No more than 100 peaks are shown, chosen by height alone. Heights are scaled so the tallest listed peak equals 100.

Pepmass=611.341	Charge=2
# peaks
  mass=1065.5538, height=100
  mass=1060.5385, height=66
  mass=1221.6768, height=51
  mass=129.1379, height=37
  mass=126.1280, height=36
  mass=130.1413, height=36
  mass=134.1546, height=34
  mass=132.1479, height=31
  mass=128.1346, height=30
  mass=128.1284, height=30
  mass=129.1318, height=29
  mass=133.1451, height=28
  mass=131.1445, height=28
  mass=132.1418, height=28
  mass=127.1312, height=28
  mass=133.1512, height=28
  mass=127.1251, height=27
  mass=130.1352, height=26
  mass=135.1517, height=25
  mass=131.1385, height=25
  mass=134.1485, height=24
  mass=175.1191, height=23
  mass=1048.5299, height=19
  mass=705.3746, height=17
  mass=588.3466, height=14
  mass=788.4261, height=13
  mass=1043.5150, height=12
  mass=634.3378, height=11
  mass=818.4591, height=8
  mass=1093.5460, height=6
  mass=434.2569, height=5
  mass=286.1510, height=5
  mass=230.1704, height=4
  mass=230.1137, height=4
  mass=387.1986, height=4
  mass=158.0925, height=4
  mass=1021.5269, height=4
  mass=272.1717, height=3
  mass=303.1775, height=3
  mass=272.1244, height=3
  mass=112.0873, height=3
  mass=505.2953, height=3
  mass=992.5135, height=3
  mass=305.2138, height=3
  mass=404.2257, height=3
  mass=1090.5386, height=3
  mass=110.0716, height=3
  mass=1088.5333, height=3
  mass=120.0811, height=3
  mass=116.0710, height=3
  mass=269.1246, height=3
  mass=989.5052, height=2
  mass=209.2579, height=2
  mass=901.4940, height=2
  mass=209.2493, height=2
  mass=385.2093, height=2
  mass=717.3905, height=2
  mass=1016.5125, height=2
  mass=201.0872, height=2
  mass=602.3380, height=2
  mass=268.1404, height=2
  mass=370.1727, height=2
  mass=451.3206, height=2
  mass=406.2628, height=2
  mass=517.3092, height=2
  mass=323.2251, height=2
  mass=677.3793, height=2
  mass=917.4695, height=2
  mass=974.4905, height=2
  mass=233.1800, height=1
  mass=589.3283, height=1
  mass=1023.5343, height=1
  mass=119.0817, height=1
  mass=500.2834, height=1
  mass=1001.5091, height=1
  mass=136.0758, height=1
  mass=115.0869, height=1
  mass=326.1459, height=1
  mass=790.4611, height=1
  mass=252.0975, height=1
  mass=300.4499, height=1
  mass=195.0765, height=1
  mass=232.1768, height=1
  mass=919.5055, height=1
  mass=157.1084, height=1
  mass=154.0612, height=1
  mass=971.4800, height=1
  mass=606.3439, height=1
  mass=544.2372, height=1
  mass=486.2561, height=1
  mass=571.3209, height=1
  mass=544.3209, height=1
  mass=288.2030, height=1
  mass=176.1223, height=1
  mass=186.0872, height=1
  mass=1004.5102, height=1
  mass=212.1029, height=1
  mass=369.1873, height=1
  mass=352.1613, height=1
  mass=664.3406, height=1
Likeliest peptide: (tmtpro)-EAEALTQR (confidence 0.99)
PTMs: a TMTpro tag on the N-terminus
Molecular formula: C45[13C]7H89N13[15N]2O18
Monoisotopic mass: 1220.6686 Da
Share of listed intensity explained: 72%
Cleavages seen: 7 of 7
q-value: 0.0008
Protein match: Myosin-14 (MYH14, Q7Z406)
Protein positions: 1417-1424
Taxon: Homo sapiens
Residues whose order the peaks leave open: none
Annotated peaks: 112.09 is immonium R-17; 126.13 is reporter ion; 127.13 is reporter ion; 127.13 is reporter ion; 128.13 is reporter ion; 128.13 is reporter ion; 129.13 is reporter ion; 129.14 is reporter ion; 130.14 is reporter ion; 130.14 is reporter ion; 131.14 is reporter ion; 131.14 is reporter ion; 132.14 is reporter ion; 132.15 is reporter ion; 133.15 is reporter ion; 133.15 is reporter ion; 134.15 is reporter ion; 134.15 is reporter ion; 135.15 is reporter ion; 157.11 is y1-18; 158.09 is y1-17; 175.12 is y1; 176.12 is y1 iso1; 272.12 is int. AEA; 286.15 is y2-17; 303.18 is y2; 305.21 is whole tag; 385.21 is int. AEAL; 387.20 is y3-17; 404.23 is y3; 406.26 is a1; 434.26 is b1; 500.28 is y4-17; 505.30 is b2; 517.31 is y4; 571.32 is y5-17; 588.35 is y5; 602.34 is precursor-18^2; 606.34 is a3; 634.34 is b3; 677.38 is a4; 705.37 is b4; 717.39 is y6; 788.43 is y7; 790.46 is a5; 818.46 is b5; 901.49 is b6-18; 919.51 is b6; 1221.68 is precursor

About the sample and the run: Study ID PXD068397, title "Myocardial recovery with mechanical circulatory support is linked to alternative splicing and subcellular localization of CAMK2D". The biological source of the sample is Homo sapiens. Cleaved with trypsin. Tandem mass spectra were obtained on Q Exactive HF-X. Multiply charged fragments may be listed at their singly charged m/z, since the data were charge-deconvoluted.